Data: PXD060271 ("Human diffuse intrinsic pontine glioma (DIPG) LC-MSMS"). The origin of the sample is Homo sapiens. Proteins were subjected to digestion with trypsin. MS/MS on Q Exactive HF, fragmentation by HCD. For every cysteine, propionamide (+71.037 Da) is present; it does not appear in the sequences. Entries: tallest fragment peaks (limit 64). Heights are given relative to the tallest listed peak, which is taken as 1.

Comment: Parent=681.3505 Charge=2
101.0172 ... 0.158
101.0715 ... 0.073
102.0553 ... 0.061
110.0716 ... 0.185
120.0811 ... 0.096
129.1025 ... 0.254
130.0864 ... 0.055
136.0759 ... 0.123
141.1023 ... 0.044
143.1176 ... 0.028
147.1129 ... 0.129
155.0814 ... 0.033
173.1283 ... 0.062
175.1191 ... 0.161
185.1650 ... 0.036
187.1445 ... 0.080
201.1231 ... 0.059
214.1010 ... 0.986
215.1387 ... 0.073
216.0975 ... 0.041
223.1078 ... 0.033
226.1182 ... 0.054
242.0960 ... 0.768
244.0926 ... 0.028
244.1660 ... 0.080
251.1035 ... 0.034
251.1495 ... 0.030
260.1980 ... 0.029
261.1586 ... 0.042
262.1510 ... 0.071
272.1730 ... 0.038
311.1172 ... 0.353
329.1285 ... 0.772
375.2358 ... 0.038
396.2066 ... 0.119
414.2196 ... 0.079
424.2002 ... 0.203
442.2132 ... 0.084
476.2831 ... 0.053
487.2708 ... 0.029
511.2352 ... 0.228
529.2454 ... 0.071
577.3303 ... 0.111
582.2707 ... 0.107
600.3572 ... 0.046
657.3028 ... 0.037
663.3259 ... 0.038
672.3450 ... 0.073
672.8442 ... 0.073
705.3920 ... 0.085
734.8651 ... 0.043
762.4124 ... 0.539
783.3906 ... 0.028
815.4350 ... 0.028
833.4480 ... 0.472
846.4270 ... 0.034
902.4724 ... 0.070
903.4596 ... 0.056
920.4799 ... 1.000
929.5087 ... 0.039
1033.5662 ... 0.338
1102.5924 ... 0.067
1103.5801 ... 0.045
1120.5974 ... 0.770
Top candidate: GCPLSQRPSAFK - strong
Modified residues: only the fixed ones; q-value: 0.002; Order not fixed by the main ion series: G1-P3, R7-F11
Fragment matches:
101.0715	imm. Q
120.0811	imm. F
129.1025	y1-H2O
130.0864	y1-NH3
147.1129	y1
173.1283	internal LS-CO
201.1231	internal LS
216.0975	internal SQ
311.1172	b3-H2O
329.1285	b3
414.2196	a4
424.2002	b4-H2O
442.2132	b4
511.2352	b5-H2O
529.2454	b5
657.3028	b6
672.3450	p-H2O++
672.8442	p-NH3++
705.3920	y6
902.4724	y8-H2O
903.4596	y8-NH3
920.4799	y8
1033.5662	y9